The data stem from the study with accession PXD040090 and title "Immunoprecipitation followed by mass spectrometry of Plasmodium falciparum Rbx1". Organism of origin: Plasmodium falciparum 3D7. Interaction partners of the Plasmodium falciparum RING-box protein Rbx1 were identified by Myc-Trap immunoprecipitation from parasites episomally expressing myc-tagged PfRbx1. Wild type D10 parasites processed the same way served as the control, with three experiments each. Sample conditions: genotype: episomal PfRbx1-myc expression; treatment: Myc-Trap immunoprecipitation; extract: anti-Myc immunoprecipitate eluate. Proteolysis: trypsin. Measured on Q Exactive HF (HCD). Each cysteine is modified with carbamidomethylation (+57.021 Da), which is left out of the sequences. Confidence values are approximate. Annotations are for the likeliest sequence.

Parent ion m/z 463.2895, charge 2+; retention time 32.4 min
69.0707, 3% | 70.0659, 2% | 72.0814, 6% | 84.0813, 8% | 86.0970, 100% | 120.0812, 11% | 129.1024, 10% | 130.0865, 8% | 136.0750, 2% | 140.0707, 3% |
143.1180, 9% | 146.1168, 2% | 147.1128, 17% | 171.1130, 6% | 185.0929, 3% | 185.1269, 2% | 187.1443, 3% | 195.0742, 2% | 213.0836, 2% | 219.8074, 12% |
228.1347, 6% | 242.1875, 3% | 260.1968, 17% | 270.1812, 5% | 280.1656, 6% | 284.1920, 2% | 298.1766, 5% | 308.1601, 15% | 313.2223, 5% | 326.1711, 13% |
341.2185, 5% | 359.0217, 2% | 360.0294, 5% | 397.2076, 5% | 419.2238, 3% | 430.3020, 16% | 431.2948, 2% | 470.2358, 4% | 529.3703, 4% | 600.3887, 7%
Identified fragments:
147.1128 → y(1) +K
260.1968 → y(2) +I
430.3020 → y(4) +GI
529.3703 → y(5) +V
213.0836 → b(2) +[Gln->pyro-Glu]-QT
326.1711 → b(3) +I
397.2076 → b(4) +A
129.1024 → y(1)-H2O
130.0865 → y(1)-NH3
242.1875 → y(2)-H2O
195.0742 → b(2)-H2O
308.1601 → b(3)-H2O
185.0929 → a(2)
298.1766 → a(3)
143.1180 → int. AV-CO
171.1130 → int. AV
185.1269 → int. IA
228.1347 → int. AVG
270.1812 → int. VGI
341.2185 → int. IAVG
72.0814 → Imm-V
84.0813 → Imm-K-NH3
86.0970 → Imm-L/I
Peptide call: [Gln->pyro-Glu]-QTIAVGIIK (confidence 0.99)
PTMs: cyclisation to pyroglutamate on the N-terminus | Monoisotopic mass: 924.5644 Da | Precursor error: +0.0 ppm | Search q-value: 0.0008 | Taxon: Plasmodium falciparum | Measured neutral mass: 924.564 Da | Residues whose order the peaks leave open: Q1-T2, G6-I7